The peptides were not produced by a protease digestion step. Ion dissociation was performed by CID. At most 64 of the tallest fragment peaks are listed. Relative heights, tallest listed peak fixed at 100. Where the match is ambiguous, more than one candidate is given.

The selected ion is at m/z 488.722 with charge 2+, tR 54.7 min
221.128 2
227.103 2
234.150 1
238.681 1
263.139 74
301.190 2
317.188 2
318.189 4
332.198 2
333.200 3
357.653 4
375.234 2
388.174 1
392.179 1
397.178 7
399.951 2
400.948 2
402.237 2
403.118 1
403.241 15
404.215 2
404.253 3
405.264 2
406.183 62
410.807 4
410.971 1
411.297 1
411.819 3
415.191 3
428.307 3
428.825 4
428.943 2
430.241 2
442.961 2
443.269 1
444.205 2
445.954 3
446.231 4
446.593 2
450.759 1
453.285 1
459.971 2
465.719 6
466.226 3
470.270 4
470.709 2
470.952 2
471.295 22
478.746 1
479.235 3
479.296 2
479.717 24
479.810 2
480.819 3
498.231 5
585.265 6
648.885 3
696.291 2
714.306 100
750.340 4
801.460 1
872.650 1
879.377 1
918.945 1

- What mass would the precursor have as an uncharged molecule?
  Take the m/z, subtract 1.00728, multiply what remains by 2, and you get 975.429 Da.

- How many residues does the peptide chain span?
  The peptide is 8 residues long.

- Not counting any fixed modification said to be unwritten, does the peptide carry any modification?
  No.

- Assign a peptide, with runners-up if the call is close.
    PERDSEPF, 98%

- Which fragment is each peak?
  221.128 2 ?
227.103 2 b2+
234.150 1 ?
238.681 1 ?
263.139 74 y2+
301.190 2 ?
317.188 2 ?
318.189 4 ?
332.198 2 ?
333.200 3 ?
357.653 4 b6++
375.234 2 ?
388.174 1 ?
392.179 1 y3+
397.178 7 b7-H2O++
399.951 2 ?
400.948 2 ?
402.237 2 ?
403.118 1 ?
403.241 15 ?
404.215 2 ?
404.253 3 ?
405.264 2 ?
406.183 62 b7++
410.807 4 ?
410.971 1 ?
411.297 1 ?
411.819 3 ?
415.191 3 ?
428.307 3 ?
428.825 4 ?
428.943 2 ?
430.241 2 ?
442.961 2 ?
443.269 1 ?
444.205 2 ?
445.954 3 ?
446.231 4 ?
446.593 2 ?
450.759 1 ?
453.285 1 ?
459.971 2 ?
465.719 6 ?
466.226 3 ?
470.270 4 ?
470.709 2 ?
470.952 2 ?
471.295 22 ?
478.746 1 ?
479.235 3 ?
479.296 2 ?
479.717 24 precursor-H2O++
479.810 2 ?
480.819 3 ?
498.231 5 b4+
585.265 6 b5+
648.885 3 ?
696.291 2 b6-H2O+
714.306 100 b6+
750.340 4 y6+
801.460 1 ?
872.650 1 ?
879.377 1 y7+
918.945 1 ?

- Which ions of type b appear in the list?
  b2, b4, b5, b6 and b7.

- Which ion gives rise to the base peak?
  That peak, m/z 714.306, is b6+: the first 6 residues (PERDSE), charge 1+.